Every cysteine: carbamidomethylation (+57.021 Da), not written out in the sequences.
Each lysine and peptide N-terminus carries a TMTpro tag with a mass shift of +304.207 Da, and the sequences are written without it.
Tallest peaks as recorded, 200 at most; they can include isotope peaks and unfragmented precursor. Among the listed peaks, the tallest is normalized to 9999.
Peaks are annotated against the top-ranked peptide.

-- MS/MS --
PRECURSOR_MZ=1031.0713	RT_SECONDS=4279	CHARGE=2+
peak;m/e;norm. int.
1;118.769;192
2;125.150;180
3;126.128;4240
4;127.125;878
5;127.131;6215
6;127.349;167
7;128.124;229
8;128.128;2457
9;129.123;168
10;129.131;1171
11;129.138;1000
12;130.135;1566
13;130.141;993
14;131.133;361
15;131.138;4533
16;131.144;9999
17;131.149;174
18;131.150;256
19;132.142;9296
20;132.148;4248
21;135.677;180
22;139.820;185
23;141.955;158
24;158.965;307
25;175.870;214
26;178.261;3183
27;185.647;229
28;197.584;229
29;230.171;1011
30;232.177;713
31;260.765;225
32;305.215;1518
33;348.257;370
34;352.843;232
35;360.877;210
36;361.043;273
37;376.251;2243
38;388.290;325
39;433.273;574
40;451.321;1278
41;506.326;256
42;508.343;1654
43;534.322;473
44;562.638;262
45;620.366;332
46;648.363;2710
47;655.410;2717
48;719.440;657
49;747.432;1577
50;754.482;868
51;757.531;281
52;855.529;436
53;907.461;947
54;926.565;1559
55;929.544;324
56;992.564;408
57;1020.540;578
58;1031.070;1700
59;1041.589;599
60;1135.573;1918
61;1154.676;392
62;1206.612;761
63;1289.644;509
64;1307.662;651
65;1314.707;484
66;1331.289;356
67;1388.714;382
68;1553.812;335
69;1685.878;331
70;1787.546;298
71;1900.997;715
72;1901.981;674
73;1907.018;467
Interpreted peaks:
y1 +K	451.321
y2 +G	508.343
y3 +F	655.410
y4 +V	754.482
y5 +T	855.529
y6 +A	926.565
y7 +D	1041.589
y8 +L	1154.676
y9 +C	1314.707
y13	1685.878
b1 +A	376.251
b2 +G	433.273
b3 +T	534.322
b4 +N	648.363
b5 +V	747.432
b6 +C	907.461
b7 +L	1020.540
b8 +D	1135.573
b9 +A	1206.612
b10 +T	1307.662
b12 +VF	1553.812
b10-H2O	1289.644
b11-H2O	1388.714
a1	348.257
a3	506.326
a4	620.366
a5	719.440
precursor 2+	1031.070
cleaved tag	305.215
reporter	126.128
reporter	127.125
reporter	127.131
reporter	128.124
reporter	128.128
reporter	129.131
reporter	129.138
reporter	130.135
reporter	130.141
reporter	131.133
reporter	131.138
reporter	131.144
reporter	131.149
reporter	131.150
reporter	132.142
reporter	132.148
Candidates:
#1 AGTNVCLDATVFGK: 99%
Modified residues: only the fixed ones; Calculated monoisotopic mass: 2060.1222 Da; Share of listed intensity explained: 86%; Taxon: Mus musculus; Measured neutral mass: 2060.128 Da; Order taken from the database: none

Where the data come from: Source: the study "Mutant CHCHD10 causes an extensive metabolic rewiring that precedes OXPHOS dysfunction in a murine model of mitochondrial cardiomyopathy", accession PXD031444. This sample is of Mus musculus origin. Sample conditions: material: heart. Protein cleavage by trypsin. Instrument = Orbitrap Fusion Lumos; fragmentation = HCD.